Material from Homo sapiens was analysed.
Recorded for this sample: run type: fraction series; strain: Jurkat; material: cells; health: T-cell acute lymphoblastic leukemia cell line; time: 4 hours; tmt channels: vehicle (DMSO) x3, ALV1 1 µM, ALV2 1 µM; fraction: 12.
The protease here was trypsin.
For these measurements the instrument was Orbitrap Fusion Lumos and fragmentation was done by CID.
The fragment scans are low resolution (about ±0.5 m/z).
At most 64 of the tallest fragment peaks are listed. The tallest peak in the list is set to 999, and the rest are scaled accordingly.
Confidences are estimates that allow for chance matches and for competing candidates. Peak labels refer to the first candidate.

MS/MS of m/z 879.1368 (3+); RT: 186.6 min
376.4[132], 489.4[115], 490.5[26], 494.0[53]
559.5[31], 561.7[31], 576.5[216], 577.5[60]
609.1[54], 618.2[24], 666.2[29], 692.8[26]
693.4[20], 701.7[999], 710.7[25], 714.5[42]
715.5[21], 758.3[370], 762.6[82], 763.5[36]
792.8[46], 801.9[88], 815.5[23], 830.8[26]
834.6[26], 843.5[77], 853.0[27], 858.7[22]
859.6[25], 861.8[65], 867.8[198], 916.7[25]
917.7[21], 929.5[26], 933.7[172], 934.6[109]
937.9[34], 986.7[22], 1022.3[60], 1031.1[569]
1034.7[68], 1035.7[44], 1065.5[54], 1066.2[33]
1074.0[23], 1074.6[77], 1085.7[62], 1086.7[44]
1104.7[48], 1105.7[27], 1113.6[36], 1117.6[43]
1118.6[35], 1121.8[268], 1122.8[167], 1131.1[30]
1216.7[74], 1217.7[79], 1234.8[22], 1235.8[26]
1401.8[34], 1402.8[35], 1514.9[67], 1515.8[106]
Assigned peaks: 376.4 = y1 +K(tmt) | 489.4 = y2 +L | 576.5 = y3 +S | 762.6 = y4 +W | 933.7 = y6 +GN | 1034.7 = y7 +T | 1234.8 = y9 +IS | 710.7 = y11(2+) +NA | 714.5 = b4 | 815.5 = b5 +T | 929.5 = b6 +N | 986.7 = b7 +G | 1117.6 = b8 +M | 1216.7 = b9 +V | 1401.8 = b11 +NA | 701.7 = b11(2+) | 1514.9 = b12 +I | 758.3 = b12(2+) | 801.9 = b13(2+) +S | 858.7 = y5-H2O | 859.6 = y5-NH3 | 916.7 = y6-NH3 | 1104.7 = y8-NH3 | 1121.8 = y8 or b19-H2O(2+) | 490.5 = y2 iso1 | 577.5 = y3 iso1 | 715.5 = b4 iso1 | 763.5 = y4 iso1 | 934.6 = y6 iso1 | 1035.7 = y7 iso1 | 1105.7 = y8-NH3 iso1 | 1118.6 = b8 iso1
Putative peptide: (tmt)-QDQITNGMVNAISTGNWSLK(tmt)
Posterior probability: 99%
Modified residues: a TMT 6/10/11-plex tag on the N-terminus and a TMT 6/10/11-plex tag on K20; Chemical formula: C108[13C]8H189N29[15N]2O36S; Monoisotopic mass: 2634.3841 Da; Mass error: +1.7 ppm; Intensity explained: 61%; Cleavages seen: 14 of 19; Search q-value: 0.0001; Protein: DNA-directed RNA polymerase III subunit RPC2 (POLR3B, Q9NW08); Position in protein: 408-427; Species: Homo sapiens; Stretches of unproven order: Q1-I4, N10-A11, G15-N16